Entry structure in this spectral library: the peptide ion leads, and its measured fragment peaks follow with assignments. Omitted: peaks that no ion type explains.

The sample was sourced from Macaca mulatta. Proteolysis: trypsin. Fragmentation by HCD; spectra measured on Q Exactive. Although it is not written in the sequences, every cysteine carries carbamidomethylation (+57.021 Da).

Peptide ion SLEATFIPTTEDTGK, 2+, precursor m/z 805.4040
120.081	11	Imm-F
129.102	4	y1-18
145.097	4	internal AT-28
147.113	4	y1
155.082	3	internal AT-18
173.092	3	internal AT
173.128	33	a2
201.123	36	b2
249.122	3	internal TF
305.181	4	y3
330.165	15	b3
401.202	4	b4
420.207	5	y4
484.240	5	b5-18
631.306	16	b6-18
649.320	3	b6
830.391	5	y8-18
848.399	100	y8
961.479	29	y9
1108.541	17	y10
1209.594	10	y11
Match confidence: 0.99